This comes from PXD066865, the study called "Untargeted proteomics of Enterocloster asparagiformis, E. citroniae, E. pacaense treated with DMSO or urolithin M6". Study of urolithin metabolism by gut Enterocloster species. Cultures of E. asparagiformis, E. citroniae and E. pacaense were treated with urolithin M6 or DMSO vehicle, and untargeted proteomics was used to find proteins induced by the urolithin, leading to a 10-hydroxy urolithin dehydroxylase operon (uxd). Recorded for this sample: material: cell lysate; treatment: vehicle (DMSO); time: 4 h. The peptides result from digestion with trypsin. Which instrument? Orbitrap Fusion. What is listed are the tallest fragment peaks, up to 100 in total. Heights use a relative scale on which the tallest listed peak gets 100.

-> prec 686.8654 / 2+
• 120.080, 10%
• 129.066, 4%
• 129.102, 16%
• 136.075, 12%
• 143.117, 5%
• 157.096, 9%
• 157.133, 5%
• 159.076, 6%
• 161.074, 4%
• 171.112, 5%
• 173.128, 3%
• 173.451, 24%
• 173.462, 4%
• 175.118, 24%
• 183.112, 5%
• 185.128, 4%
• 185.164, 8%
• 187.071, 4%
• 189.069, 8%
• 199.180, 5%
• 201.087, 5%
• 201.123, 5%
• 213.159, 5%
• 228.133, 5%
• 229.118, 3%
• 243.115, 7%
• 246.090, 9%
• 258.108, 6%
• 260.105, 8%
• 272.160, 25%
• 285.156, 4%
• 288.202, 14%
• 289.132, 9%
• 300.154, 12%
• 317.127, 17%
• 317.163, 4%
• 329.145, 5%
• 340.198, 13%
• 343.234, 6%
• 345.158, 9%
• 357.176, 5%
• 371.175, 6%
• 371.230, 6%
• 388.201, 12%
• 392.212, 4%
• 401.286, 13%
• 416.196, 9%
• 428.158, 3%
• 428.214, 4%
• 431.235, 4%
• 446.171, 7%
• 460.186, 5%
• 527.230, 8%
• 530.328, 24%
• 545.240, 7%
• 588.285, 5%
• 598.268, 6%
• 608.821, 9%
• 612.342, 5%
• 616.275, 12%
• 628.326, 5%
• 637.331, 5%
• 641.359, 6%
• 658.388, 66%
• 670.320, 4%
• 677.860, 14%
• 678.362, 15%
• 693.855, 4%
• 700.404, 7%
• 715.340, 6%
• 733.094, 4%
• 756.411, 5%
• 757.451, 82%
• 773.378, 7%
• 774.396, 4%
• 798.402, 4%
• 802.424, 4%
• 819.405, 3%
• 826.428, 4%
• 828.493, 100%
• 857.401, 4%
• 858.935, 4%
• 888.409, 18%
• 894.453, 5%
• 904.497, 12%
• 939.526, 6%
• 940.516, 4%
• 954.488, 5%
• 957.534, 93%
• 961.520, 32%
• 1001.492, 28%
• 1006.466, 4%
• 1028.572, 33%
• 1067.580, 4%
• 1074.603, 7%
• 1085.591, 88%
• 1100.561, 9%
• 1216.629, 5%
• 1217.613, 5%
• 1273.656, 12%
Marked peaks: 175.118 y1 +R, 288.202 y2 +L, 401.286 y3 +L, 530.328 y4 +E, 658.388 y5 +Q, 757.451 y6 +V, 828.493 y7 +A, 957.534 y8 +E, 1028.572 y9 +A, 1085.591 y10 +G, 1216.629 y11 +M, 608.821 y11^2, 1273.656 y12 +G, 637.331 y12^2, 157.096 b2 +VG, 345.158 b4 +MG, 416.196 b5 +A, 545.240 b6 +E, 616.275 b7 +A, 715.340 b8 +V, 641.359 y5-17, 939.526 y8-18, 940.516 y8-17, 1067.580 y10-18, 628.326 y12-18^2, 527.230 b6-18, 598.268 b7-18, 129.102 a2, 317.163 a4, 388.201 a5, 677.860 precursor-18^2, 129.066 internal GA, 143.117 internal AV-28, 161.074 internal GM-28, 171.112 internal AV, 189.069 internal GM, 201.087 internal AE, 228.133 internal VQ, 246.090 internal GMG, 258.108 internal QE, 260.105 internal MGA, 300.154 internal EAV, 317.127 internal GMGA, 329.145 internal GAEA, 357.176 internal VQE, 428.214 internal EAVQ, 678.362 precursor-18^2 13C
ID: VGMGAEAVQELLR
Estimated confidence: high
Competing matches: n/a
PTMs: none; Formula: C58H101N17O19S; Calculated mass: 1371.7180 Da; Error: -1.3 ppm; Explained intensity: 68%; Bonds covered: 12 of 12; Order not fixed by the main ion series: none
Likely interfering peptide: TGLVIDAYFSGTK, charge 2, m/z 686.36; its peaks: 159.076 b2, 272.160 b3, 371.230 b4, 392.212 y4, 773.378 y7, 888.409 y8, 1001.492 y9, 1100.561 y10